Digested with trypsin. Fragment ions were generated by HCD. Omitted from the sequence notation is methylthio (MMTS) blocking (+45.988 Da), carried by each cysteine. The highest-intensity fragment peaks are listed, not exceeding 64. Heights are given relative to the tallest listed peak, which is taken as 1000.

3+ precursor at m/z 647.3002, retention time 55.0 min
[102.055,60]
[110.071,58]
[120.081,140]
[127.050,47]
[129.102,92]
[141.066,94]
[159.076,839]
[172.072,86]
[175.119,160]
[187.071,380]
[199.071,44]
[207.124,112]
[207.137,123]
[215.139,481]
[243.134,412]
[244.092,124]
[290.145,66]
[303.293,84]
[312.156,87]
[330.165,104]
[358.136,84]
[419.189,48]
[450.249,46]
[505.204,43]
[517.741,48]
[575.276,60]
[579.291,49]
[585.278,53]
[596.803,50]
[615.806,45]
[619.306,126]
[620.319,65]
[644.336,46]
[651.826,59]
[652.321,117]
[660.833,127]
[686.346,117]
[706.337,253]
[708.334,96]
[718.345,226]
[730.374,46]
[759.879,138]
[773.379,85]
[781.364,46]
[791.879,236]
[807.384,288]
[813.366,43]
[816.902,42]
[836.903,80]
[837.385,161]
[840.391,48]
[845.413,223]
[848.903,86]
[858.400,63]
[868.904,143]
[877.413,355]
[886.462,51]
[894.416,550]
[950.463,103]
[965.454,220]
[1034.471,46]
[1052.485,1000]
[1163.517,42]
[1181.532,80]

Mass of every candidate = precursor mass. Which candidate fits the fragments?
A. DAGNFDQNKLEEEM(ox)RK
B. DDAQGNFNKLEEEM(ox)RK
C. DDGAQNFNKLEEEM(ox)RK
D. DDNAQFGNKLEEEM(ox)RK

A, DAGNFDQNKLEEEM(ox)RK.

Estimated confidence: 99%
Assigned peaks: 102.055 (immonium E), 120.081 (immonium F), 129.102 (y1-H2O), 159.076 (a2), 187.071 (b2), 244.092 (b3), 358.136 (b4), 419.189 (y6(2+)), 450.249 (y3), 505.204 (b5), 579.291 (y4), 585.278 (y14(3+)), 596.803 (y9(2+)), 644.336 (y5-CH4SO), 651.826 (y10-H2O(2+)), 652.321 (y10-NH3(2+)), 660.833 (y10(2+)), 686.346 (y11-CH4SO(2+)), 708.334 (y5), 718.345 (y11(2+)), 759.879 (y12-CH4SO(2+)), 773.379 (y6-CH4SO), 791.879 (y12(2+)), 816.902 (y13-CH4SO(2+)), 837.385 (y6), 840.391 (y13-NH3(2+)), 845.413 (y14-CH4SO(2+)), 848.903 (y13(2+)), 868.904 (y14-NH3(2+)), 877.413 (y14(2+)), 886.462 (y7-CH4SO), 950.463 (y7)
Likely interfering peptide: LESASTSSLEDR (2+, m/z 647.81): 175.119 (y1), 243.134 (b2), 290.145 (y2), 330.165 (b3), 619.306 (y5), 706.337 (y6), 807.384 (y7), 894.416 (y8), 965.454 (y9), 1052.485 (y10), 1181.532 (y11)